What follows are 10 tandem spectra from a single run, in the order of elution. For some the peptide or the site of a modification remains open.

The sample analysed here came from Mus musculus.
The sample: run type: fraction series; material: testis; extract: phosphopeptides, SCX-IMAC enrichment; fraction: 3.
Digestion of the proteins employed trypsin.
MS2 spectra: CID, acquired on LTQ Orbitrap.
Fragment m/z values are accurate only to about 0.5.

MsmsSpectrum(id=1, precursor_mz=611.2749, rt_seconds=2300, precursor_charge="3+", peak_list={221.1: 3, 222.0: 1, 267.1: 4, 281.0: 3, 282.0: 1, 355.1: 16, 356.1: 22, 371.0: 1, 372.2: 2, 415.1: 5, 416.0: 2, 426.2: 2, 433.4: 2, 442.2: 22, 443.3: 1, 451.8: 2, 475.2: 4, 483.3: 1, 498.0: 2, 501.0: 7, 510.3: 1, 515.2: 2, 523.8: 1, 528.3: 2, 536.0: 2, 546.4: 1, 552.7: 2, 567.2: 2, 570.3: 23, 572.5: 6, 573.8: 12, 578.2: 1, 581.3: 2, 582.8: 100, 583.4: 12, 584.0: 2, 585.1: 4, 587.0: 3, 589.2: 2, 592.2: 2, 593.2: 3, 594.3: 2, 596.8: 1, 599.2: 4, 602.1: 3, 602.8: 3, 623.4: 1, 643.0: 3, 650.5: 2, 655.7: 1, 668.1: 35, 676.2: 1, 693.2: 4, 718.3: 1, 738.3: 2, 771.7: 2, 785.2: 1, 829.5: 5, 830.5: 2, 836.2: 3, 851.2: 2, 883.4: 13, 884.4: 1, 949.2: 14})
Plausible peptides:
1. SS[Phospho]DQAVPAIPTSNSYSK - 50%
2. S[Phospho]SDQAVPAIPTSNSYSK - 40%
The peaks do not settle the modification site.
Organism: Mus musculus
Peak labels for the first candidate: 442.2 is y8^2+ | 498.0 is b4 | 570.3 is b6-98 | 573.8 is y11-18^2+ or b11^2+ | 582.8 is y11^2+ | 668.1 is b6 or y13^2+ | 738.3 is b8-98 | 836.2 is b8 | 851.2 is b9-98 | 883.4 is y8 | 884.4 is y8 13C | 949.2 is b9

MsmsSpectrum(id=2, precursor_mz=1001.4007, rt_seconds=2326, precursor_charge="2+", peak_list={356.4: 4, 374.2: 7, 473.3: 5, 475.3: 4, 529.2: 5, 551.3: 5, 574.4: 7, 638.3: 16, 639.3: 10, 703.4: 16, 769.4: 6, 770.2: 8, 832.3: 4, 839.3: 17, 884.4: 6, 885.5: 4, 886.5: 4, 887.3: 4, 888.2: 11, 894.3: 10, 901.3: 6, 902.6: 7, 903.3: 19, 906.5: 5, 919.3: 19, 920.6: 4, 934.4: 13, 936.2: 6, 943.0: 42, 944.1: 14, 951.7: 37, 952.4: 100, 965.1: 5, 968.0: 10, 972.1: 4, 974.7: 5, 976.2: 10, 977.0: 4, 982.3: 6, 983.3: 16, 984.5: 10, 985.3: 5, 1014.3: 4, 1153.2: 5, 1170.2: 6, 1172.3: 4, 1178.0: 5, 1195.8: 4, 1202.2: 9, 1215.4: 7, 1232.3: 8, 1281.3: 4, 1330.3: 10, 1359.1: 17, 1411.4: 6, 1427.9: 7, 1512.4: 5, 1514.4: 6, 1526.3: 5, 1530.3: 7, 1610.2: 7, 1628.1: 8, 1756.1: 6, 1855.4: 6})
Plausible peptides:
1. IIYDS[Phospho]DS[Phospho]ESEETVQVK - 60%
2. IIY[Phospho]DSDS[Phospho]ESEETVQVK - 30%
The peaks do not settle the modification site.
Organism: Mus musculus
Peak labels for the first candidate: 374.2 is y3 | 473.3 is y4 | 703.4 is y6 | 770.2 is b6-17 | 832.3 is y7 | 839.3 is y14-98^2+ | 888.2 is y14^2+ | 901.3 is y8-18 | 919.3 is y8 | 936.2 is b7-18 | 952.4 is precursor-98^2+ | 985.3 is b8-98 | 1170.2 is b9 | 1215.4 is y10 | 1232.3 is y11-98 | 1281.3 is b10-18 | 1330.3 is b11-98 or y11 | 1514.4 is y13-98 | 1530.3 is b13-98 | 1855.4 is b15

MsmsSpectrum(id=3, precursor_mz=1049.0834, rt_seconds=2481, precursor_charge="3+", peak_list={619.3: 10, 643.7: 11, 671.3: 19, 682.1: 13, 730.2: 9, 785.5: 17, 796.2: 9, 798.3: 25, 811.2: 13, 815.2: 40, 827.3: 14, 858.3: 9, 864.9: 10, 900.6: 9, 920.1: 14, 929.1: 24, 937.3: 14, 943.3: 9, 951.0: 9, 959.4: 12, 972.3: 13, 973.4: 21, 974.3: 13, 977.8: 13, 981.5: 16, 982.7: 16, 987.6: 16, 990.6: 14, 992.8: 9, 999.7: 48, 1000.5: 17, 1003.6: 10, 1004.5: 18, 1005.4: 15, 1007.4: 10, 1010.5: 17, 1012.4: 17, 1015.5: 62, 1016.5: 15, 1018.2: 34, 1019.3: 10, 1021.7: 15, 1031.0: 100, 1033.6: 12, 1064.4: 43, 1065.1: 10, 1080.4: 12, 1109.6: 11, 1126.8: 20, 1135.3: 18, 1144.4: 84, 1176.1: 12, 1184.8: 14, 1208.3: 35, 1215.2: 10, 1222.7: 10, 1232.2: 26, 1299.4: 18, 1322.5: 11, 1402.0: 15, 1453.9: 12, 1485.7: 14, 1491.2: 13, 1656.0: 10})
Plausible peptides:
1. VVTSDDIQC[Carbamidomethyl]PSSS[Phospho]PESSDEFSETQM[Oxidation]MR - 50%
2. VVTSDDIQC[Carbamidomethyl]PSS[Phospho]SPESSDEFSETQM[Oxidation]MR - 10%
3. VVTSDDIQC[Carbamidomethyl]PSSSPESSDEFS[Phospho]ETQM[Oxidation]MR - 10%
4. VVTSDDIQC[Carbamidomethyl]PSSSPES[Phospho]SDEFSETQM[Oxidation]MR - 5%
5. something else - 25%
The peaks do not settle the modification site.
Peak labels for the first candidate: 682.1 is y5 | 730.2 is b7 | 811.2 is y6 | 858.3 is b8 | 929.1 is b17^2+ or y15^2+ | 972.3 is y16^2+ | 1015.5 is y18-98^2+ or y17^2+ | 1018.2 is b9 | 1019.3 is b9 13C | 1064.4 is y18^2+ | 1144.4 is y19^2+ | 1208.3 is y20^2+ | 1322.5 is y22^2+

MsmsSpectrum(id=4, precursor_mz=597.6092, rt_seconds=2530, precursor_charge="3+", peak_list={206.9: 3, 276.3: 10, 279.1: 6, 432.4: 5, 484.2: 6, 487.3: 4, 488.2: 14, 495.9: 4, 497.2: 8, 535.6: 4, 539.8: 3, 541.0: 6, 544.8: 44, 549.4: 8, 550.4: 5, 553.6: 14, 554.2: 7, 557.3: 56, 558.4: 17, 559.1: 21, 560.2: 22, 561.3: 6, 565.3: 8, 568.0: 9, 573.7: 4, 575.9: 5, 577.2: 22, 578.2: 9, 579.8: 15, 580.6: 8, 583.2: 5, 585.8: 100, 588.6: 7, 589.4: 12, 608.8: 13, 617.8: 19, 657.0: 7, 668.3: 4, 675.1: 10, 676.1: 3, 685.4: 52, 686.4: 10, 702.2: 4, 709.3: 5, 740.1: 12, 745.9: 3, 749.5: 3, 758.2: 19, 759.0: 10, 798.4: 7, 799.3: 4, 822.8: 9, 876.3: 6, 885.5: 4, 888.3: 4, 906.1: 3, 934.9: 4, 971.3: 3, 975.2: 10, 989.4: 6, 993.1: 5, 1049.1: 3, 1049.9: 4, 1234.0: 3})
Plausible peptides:
1. FSSS[Phospho]SVSGSSLQPALEK - 35%
2. FS[Phospho]SSSVSGSSLQPALEK - 25%
3. FSS[Phospho]SSVSGSSLQPALEK - 25%
4. FSSSS[Phospho]VSGSSLQPALEK - 10%
The peaks do not settle the modification site.
Organism: Mus musculus
Peak labels for the first candidate: 276.3 is y2 | 279.1 is y5^2+ | 488.2 is b10-18^2+ | 497.2 is b10^2+ | 544.8 is b11-18^2+ | 553.6 is b11^2+ | 557.3 is y5 | 558.4 is y5 13C | 559.1 is y11^2+ | 565.3 is precursor-98^3+ | 577.2 is b6-98 | 578.2 is b6-98 13C | 608.8 is y12^2+ or b12-18^2+ | 617.8 is b12^2+ | 668.3 is y6-17 | 675.1 is b6 | 676.1 is b6 13C | 685.4 is y6 | 686.4 is y6 13C | 709.3 is b15-98^2+ | 749.5 is b15-18^2+ | 758.2 is b15^2+ | 798.4 is y7 | 799.3 is y7 13C | 822.8 is b16^2+ or y16^2+ | 885.5 is y8 | 888.3 is b9-18 | 906.1 is b9

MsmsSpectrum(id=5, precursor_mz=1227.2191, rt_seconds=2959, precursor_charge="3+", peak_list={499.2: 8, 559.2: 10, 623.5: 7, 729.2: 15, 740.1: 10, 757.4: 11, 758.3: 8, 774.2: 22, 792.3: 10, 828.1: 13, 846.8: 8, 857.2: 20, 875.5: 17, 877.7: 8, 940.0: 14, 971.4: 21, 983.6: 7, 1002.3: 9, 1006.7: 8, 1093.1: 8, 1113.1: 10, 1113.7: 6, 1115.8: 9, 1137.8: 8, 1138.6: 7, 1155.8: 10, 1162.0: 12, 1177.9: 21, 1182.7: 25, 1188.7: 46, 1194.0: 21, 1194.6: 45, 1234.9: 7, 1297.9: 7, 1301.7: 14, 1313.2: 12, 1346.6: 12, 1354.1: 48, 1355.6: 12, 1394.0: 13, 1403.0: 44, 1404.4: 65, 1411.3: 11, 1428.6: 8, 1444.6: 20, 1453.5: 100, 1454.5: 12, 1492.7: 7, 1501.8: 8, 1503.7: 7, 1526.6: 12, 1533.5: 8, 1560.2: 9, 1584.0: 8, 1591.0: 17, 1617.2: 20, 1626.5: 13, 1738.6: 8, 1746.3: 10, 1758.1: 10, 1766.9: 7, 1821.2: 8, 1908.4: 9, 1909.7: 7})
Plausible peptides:
1. VAEFNNVTPLS[Phospho]EEEVTSVKDMS[Phospho]PSAETEAPLAK - 80%
2. VAEFNNVTPLS[Phospho]EEEVTSVKDMSPS[Phospho]AETEAPLAK - 10%
The peaks do not settle the modification site.
Organism: Mus musculus
Peak labels for the first candidate: 499.2 is y5 | 729.2 is y7 | 757.4 is b7-17 | 774.2 is b7 | 828.1 is y15^2+ or y16-98^2+ | 857.2 is b8-18 | 875.5 is b8 | 877.7 is y16^2+ | 971.4 is y18^2+ | 1113.7 is y11 | 1182.7 is y12-98 | 1194.6 is precursor-98^3+ | 1234.9 is b22-98^2+ | 1297.9 is y23^2+ | 1354.1 is y25-98^2+ or y24^2+ | 1403.0 is y25^2+ | 1404.4 is y26-98^2+ | 1411.3 is b25^2+ or y13 | 1428.6 is y14-98 | 1444.6 is y26-18^2+ | 1453.5 is y26^2+ | 1492.7 is b13-18 | 1503.7 is y27^2+ | 1526.6 is y14 or b27^2+ | 1560.2 is y28^2+ | 1591.0 is b28^2+ | 1617.2 is y29^2+ | 1626.5 is b29^2+ or b30-98^2+ | 1738.6 is b15 | 1746.3 is y31-18^2+ | 1758.1 is b32-18^2+ | 1909.7 is b17-17

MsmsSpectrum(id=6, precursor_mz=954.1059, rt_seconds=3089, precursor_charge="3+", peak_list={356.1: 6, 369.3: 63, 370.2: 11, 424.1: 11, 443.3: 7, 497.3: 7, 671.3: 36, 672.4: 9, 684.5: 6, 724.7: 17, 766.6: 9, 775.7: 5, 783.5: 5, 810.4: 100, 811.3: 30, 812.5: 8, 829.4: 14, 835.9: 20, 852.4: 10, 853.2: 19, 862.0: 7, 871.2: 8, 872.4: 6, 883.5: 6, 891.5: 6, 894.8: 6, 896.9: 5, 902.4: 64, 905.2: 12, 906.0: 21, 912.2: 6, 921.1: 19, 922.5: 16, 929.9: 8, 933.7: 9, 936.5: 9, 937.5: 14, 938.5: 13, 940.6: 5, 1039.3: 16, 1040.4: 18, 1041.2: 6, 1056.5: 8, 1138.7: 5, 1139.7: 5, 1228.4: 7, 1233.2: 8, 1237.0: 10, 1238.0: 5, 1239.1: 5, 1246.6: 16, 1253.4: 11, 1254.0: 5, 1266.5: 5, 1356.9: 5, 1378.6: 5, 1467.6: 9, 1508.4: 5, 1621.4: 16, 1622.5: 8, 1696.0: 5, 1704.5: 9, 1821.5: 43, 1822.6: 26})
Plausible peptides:
1. EIIPDS[Phospho]PM[Oxidation]DVDEALTVTQPESQPPR - 90%
Monoisotopic mass: 2859.2885 Da; Matched intensity: 48%; Cleavages seen: 8 of 24; Organism: Mus musculus
Peak labels: 356.1 is b3 | 369.3 is y3 | 370.2 is y3 13C | 497.3 is y4 | 810.4 is y7 | 853.2 is b15-18^2+ or b15-17^2+ | 862.0 is b15^2+ | 902.4 is b16-18^2+ | 1039.3 is y9 | 1246.6 is b22^2+ | 1253.4 is y22^2+ | 1356.9 is y24-18^2+ | 1508.4 is b13 | 1621.4 is b14 | 1622.5 is b14 13C | 1704.5 is b15-18 | 1821.5 is b16 | 1822.6 is b16 13C

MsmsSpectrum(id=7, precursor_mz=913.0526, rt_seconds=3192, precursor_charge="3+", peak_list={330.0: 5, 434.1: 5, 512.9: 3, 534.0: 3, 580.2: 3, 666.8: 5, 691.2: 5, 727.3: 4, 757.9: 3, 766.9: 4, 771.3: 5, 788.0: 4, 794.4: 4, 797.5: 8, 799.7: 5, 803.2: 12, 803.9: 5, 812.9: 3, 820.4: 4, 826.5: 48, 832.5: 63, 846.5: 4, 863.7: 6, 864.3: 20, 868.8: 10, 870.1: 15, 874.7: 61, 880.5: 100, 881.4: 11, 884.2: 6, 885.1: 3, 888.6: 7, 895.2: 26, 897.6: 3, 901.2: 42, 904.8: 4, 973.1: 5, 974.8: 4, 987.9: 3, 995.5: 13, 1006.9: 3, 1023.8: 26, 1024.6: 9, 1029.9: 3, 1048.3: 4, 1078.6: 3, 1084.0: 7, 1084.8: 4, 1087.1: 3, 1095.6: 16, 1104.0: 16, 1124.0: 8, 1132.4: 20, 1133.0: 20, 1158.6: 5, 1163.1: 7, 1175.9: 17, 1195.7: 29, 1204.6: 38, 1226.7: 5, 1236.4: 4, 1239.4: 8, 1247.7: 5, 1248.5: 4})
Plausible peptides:
1. [Acetyl]-SISGSGC[Carbamidomethyl]GSPNS[Phospho]ADASNDFKELWTK - 60%
2. [Acetyl]-SISGSGC[Carbamidomethyl]GS[Phospho]PNSADASNDFKELWTK - 30%
3. [Acetyl]-SISGSGC[Carbamidomethyl]GSPNSADAS[Phospho]NDFKELWTK - 5%
The peaks do not settle the modification site.
Organism: Mus musculus
Peak labels for the first candidate: 330.0 is b3 | 434.1 is y3 | 691.2 is b7 | 832.5 is y23^3+ | 846.5 is y14^2+ | 870.1 is y24^3+ | 880.5 is precursor-98^3+ | 995.5 is y17^2+ | 1023.8 is y18^2+ | 1104.0 is y19^2+ | 1132.4 is y20^2+ | 1175.9 is y21^2+ | 1195.7 is y22-18^2+ | 1204.6 is y22^2+

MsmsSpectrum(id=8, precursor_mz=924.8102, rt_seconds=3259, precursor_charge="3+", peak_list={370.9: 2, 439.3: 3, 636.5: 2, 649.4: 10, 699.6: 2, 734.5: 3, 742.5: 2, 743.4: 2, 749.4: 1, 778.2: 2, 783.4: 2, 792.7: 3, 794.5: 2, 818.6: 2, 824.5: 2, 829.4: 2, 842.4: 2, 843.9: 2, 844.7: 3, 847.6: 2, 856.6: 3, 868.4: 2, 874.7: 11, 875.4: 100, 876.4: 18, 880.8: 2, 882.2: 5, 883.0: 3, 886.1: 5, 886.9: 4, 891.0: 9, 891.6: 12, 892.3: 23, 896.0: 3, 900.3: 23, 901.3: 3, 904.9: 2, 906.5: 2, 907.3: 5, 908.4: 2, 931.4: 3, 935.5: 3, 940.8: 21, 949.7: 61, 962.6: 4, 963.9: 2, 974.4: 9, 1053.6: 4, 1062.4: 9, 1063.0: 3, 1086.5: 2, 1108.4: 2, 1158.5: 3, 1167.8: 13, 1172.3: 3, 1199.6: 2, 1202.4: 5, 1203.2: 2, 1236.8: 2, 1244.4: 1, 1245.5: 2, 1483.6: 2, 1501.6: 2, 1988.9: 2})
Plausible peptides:
1. GILIS[Phospho]PAKSPPIDLTQSVPEPLS[Phospho]PR - 80%
2. GILISPAKS[Phospho]PPIDLTQSVPEPLS[Phospho]PR - 5%
3. something else - 15%
The peaks do not settle the modification site.
Organism: Mus musculus
Peak labels for the first candidate: 439.3 is y3 | 636.5 is b13-98^2+ | 649.4 is y5 | 847.6 is b16-18^2+ | 868.4 is y23^3+ | 875.4 is y7 | 891.0 is b17-18^2+ | 892.3 is precursor-98^3+ | 900.3 is b17^2+ | 940.8 is b18-18^2+ | 949.7 is b18^2+ | 974.4 is y8 | 1053.6 is b20-18^2+ | 1063.0 is b20^2+ | 1167.8 is b22^2+ | 1202.4 is b23-98^2+ | 1501.6 is y13-17

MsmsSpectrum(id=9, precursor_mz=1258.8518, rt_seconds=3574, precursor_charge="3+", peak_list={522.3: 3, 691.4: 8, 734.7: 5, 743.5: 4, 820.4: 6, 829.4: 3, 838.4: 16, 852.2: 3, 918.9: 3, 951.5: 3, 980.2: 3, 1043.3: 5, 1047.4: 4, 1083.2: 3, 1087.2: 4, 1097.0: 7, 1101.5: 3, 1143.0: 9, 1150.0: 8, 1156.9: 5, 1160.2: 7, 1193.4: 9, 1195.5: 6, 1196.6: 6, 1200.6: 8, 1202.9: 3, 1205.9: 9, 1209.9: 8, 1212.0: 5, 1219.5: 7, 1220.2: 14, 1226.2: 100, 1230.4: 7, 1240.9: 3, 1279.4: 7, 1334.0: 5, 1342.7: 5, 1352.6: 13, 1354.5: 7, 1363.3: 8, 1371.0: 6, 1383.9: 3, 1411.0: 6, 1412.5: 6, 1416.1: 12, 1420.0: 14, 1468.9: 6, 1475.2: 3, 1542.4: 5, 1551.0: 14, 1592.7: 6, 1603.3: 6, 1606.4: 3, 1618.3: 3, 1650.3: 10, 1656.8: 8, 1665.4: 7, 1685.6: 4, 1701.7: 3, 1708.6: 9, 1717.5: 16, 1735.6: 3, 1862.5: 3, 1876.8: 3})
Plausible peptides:
1. FTVDLDS[Phospho]DEDFS[Phospho]GLDEKDEDEDFLPLDATPPK - 90%
Monoisotopic mass: 3773.5322 Da; Matched intensity: 50%; Cleavages seen: 8 of 31; Organism: Mus musculus
Peak labels: 691.4 is b6 | 820.4 is y8-18 | 838.4 is y8 | 951.5 is y9 | 980.2 is y17^2+ | 1143.0 is y29^3+ | 1205.9 is y21^2+ | 1226.2 is precursor-98^3+ | 1342.7 is y12 | 1352.6 is y24-98^2+ | 1412.5 is b23^2+ | 1420.0 is b24-98^2+ | 1551.0 is y27-98^2+ | 1618.3 is b28-98^2+ | 1656.8 is y28^2+ | 1665.4 is y29-98^2+ | 1708.6 is b29-18^2+ | 1717.5 is b30-98^2+ or b29^2+

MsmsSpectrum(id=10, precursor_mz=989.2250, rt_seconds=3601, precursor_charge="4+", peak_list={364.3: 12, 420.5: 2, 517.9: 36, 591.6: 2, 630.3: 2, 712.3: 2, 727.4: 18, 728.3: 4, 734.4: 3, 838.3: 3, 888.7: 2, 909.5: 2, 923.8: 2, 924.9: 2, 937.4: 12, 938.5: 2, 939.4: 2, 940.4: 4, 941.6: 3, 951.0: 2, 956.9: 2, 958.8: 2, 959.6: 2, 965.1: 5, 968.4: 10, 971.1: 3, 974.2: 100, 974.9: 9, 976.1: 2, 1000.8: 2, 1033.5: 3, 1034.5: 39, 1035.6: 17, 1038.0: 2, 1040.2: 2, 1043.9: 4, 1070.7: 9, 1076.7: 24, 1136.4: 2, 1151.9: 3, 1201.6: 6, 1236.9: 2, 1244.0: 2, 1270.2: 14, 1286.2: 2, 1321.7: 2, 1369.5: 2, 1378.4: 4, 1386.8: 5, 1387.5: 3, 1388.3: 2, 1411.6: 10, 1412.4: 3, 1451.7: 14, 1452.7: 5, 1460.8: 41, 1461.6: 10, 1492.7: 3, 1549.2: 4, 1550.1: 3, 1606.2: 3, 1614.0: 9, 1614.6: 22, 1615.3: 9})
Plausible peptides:
1. FTSSQTQS[Phospho]PTPPKPPS[Phospho]PSFELGLSNFPPLPGAAGNLK - 20%
2. FTSSQTQSPT[Phospho]PPKPPS[Phospho]PSFELGLSNFPPLPGAAGNLK - 10%
3. FTSS[Phospho]QTQSPTPPKPPS[Phospho]PSFELGLSNFPPLPGAAGNLK - 5%
4. FTS[Phospho]SQTQSPTPPKPPS[Phospho]PSFELGLSNFPPLPGAAGNLK - 5%
5. something else - 60%
The peaks do not settle the modification site.
Peak labels for the first candidate: 364.3 is y8^2+ | 517.9 is y11^2+ | 591.6 is y12^2+ | 727.4 is y8 | 728.3 is y8 13C | 937.4 is y10 or y27^3+ | 1034.5 is y11 | 1035.6 is y11 13C | 1201.6 is b21^2+ | 1411.6 is b26-98^2+ | 1451.7 is b26-18^2+ | 1460.8 is b26^2+ | 1614.6 is b29^2+